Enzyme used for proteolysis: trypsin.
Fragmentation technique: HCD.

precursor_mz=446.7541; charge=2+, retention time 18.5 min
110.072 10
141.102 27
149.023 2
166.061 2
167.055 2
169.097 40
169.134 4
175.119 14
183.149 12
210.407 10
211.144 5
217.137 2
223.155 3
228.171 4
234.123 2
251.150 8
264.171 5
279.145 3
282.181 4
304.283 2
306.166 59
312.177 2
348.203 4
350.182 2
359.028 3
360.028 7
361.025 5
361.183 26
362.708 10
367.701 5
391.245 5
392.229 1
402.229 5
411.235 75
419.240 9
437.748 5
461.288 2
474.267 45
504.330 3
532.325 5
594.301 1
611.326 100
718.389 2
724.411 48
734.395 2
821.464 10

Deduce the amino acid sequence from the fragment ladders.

Precursor m/z 446.7541 at 2+ works out to 891.494 Da neutral mass.

Stepping through the y ions from the C-terminus, beginning from water plus a proton (19.018):
y1 175.119: +156.101 = R
y? 361.183: +186.064 = a gap (could be W, or A + D, or E + G, in either order)
y? 474.267: +113.084 = L/I
y? 611.326: +137.059 = H
y? 724.411: +113.085 = L/I
y? 821.464: +97.053 = P
Between the last y ion and the whole peptide (MH+): 71.04 = A

From the N-terminus, the b series, with one proton (1.007) as its origin:
b2 169.097: +168.090 = a gap (could be A + P, in either order)
b3 282.181: +113.084 = L/I
b4 419.240: +137.059 = H
b5 532.325: +113.085 = L/I
b? 718.389: +186.064 = a gap (could be W, or A + D, or E + G, in either order)
Gap between the last b ion and the whole peptide (MH+, less water): 156.10 = R

The steps fix APLHL[186.064]R, where a mass stands for residues that they leave open. L stands for leucine or isoleucine, which have the same mass.

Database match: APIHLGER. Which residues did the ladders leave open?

GE accounts for the 186.064 gap (calc. 186.064).
Calculated mass 891.493 Da; observed 891.494 Da.

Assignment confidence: 99%
Annotated peaks: 175.119 -> y1 +R, 361.183 -> y3 +GE, 474.267 -> y4 +L, 611.326 -> y5 +H, 306.166 -> y5++, 724.411 -> y6 +I, 362.708 -> y6++, 821.464 -> y7 +P, 411.235 -> y7++, 169.097 -> b2 +AP, 282.181 -> b3 +I, 419.240 -> b4 +H, 532.325 -> b5 +L, 718.389 -> b7 +GE, 594.301 -> y5-NH3, 402.229 -> y7-H2O++, 264.171 -> b3-H2O, 141.102 -> a2, 391.245 -> a4, 504.330 -> a5, 437.748 -> prec-H2O++, 183.149 -> int(PI-CO), 211.144 -> int(PI), 223.155 -> int(IH-CO), 251.150 -> int(IH), 348.203 -> int(PIH), 461.288 -> int(PIHL), 110.072 -> H immonium